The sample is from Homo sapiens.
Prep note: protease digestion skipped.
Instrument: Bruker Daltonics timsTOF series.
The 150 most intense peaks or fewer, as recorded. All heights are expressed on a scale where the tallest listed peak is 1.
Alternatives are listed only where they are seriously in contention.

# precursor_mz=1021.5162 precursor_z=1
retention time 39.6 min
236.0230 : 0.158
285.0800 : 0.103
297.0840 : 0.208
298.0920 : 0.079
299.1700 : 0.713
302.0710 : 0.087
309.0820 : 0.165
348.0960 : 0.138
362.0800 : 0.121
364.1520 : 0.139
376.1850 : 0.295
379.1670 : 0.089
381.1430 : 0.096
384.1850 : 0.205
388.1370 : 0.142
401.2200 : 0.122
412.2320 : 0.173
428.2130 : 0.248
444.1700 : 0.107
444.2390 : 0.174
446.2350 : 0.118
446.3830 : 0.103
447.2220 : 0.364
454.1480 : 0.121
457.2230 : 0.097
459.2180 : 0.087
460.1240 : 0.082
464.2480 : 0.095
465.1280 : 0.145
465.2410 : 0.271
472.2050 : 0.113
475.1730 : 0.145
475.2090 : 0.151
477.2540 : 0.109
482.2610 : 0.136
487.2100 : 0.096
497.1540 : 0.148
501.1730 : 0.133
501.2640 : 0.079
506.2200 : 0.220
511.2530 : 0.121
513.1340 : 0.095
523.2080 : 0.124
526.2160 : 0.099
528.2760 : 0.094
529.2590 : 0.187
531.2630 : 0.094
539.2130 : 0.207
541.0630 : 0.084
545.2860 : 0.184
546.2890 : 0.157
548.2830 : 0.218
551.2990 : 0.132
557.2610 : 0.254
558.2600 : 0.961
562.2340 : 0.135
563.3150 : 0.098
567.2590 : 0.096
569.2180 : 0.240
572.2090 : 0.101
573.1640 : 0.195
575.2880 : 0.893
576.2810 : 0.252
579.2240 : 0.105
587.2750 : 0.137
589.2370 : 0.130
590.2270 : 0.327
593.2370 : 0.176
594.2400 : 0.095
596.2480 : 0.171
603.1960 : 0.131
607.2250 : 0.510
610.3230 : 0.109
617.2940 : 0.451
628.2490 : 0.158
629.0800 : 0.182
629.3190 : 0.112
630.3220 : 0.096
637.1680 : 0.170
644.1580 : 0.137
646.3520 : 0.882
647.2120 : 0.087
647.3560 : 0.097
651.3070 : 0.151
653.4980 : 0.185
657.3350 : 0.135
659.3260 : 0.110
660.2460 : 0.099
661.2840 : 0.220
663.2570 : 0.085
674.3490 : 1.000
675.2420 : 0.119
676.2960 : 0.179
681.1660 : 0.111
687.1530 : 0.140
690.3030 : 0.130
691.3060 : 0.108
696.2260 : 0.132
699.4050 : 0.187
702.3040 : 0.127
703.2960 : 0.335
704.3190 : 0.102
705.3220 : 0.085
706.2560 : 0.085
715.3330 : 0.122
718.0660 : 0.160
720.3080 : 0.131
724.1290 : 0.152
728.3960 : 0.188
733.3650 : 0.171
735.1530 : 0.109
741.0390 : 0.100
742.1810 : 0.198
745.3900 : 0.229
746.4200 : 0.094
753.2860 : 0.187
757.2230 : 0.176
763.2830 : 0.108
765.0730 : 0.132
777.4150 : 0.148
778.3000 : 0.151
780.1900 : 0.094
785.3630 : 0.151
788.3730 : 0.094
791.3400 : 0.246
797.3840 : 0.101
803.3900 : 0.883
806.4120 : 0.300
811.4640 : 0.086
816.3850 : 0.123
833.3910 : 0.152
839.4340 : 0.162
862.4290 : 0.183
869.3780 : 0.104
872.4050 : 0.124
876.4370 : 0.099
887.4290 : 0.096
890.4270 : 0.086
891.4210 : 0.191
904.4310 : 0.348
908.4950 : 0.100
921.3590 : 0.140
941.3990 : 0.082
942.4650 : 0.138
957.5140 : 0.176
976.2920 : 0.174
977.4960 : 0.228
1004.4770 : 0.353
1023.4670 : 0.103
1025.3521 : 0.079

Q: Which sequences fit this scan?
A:
  FEVAQVESL | 0.98

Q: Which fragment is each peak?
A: int VAQ = 299.1700; b3 = 376.1850; int EVAQ = 428.2130; b4 = 447.2220; a6 = 646.3520; a6 M+1 = 647.3560; b6 = 674.3490; b7 = 803.3900; a8 = 862.4290; b8-H2O = 872.4050; b8 = 890.4270

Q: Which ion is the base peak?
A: m/z: 674.3490 | Ion: b6 | Description: the first 6 residues (FEVAQV), charge 1+